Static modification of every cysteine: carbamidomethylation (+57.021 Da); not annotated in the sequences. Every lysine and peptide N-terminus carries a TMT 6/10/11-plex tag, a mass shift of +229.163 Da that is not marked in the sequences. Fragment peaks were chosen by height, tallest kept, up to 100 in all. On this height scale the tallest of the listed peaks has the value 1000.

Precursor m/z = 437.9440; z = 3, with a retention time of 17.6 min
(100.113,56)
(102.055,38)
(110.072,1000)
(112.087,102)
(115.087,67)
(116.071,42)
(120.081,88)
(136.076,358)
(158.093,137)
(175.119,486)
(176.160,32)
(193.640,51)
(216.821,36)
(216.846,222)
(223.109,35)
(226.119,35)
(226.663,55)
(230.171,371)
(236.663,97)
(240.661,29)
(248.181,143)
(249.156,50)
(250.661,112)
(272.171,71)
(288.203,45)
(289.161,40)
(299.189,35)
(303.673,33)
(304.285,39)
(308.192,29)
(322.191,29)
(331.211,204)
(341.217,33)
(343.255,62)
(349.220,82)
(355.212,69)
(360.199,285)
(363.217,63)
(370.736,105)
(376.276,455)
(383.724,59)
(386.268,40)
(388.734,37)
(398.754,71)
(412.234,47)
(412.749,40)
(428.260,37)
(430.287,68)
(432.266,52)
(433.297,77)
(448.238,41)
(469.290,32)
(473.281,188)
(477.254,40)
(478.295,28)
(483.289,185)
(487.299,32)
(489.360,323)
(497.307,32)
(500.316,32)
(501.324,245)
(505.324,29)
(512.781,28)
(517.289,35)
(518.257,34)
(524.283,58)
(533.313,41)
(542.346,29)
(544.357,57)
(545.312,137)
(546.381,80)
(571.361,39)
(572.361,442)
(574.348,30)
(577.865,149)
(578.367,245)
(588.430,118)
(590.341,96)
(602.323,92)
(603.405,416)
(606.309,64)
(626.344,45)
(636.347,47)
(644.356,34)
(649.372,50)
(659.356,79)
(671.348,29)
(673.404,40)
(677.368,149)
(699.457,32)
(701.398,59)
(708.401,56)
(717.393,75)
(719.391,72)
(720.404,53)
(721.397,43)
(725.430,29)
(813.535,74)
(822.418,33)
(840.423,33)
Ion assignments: Imm-H = 110.07; whole tag = 230.17; b5 2+ = 355.21; y5 2+ = 370.74; y1 = 376.28; b6 2+ = 383.72; b7 2+ = 412.23; b2 = 430.29; prec-NH3 3+ = 432.27; y2 = 489.36; b3 = 501.32; y3 = 546.38; b4 = 572.36; y4 = 603.41
Putative peptide: TVAAHGGLK (99%)
Molecular formula: C53[13C]8H104N14[15N]2O15
Precursor error: +1.9 ppm
Matched intensity: 36%
Bond coverage: 7 of 8
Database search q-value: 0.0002
Protein's organism: Rattus norvegicus
Neutral mass: 1310.810 Da
Order not fixed by the main ion series: T1-V2

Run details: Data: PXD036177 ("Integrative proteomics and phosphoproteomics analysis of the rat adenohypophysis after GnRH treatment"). Source organism: Rattus norvegicus. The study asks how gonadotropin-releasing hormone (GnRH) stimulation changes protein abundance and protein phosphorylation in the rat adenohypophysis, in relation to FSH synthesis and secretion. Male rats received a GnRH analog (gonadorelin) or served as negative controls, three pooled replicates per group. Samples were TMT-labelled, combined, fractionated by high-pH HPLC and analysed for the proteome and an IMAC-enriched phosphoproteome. Experimental condition: material: adenohypophysis; multiplexed conditions: negative control and GnRH (gonadorelin) treated. The proteins underwent trypsin digestion. MS2 spectra: HCD, acquired on Q Exactive HF.